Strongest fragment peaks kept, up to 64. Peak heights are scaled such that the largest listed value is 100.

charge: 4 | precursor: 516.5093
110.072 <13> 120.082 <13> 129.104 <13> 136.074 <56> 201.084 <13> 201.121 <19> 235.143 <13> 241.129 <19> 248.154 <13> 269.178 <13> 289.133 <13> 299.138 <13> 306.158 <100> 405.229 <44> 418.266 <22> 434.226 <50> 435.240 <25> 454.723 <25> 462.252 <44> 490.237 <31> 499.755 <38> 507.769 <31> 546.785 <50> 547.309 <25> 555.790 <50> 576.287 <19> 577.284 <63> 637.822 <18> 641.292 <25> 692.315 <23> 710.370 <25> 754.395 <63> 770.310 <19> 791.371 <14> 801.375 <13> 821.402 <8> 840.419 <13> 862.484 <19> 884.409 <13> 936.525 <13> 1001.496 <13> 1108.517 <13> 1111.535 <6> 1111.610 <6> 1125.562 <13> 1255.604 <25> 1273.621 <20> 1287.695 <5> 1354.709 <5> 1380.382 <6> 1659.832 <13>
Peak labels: {"306.158": "y2 +MR", "405.229": "y3 +V", "462.252": "y4 +G", "576.287": "y5 +N", "637.822": "y11²⁺", "201.084": "b2 +EA", "555.790": "b10²⁺", "1273.621": "b11 +Y", "801.375": "b14²⁺ +VDN", "289.133": "y2-NH3", "454.723": "b8-H2O²⁺", "490.237": "b9-H2O²⁺", "546.785": "b10-H2O²⁺", "1255.604": "b11-H2O", "1354.709": "b12-H2O", "821.402": "b15-NH3²⁺", "110.072": "imm(H)", "120.082": "imm(F)", "136.074": "imm(Y)"}
Top hit: EAIGDRFHAIYVDNGVMR
Estimated confidence: highly likely, 90%
Other contenders: none in contention
Formula: C90H139N27O27S | Calculated mass: 2062.0054 Da | Error: +1.3 ppm | Matched intensity: 46% | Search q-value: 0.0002

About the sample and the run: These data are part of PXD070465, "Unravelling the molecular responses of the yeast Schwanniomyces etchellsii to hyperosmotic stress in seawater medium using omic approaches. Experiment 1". Conditions of this sample: organism: Schwanniomyces etchellsii; strain: CECT 11406; material: yeast cells. The protein sample was treated with trypsin for digestion. Source instrument: TripleTOF 6600+.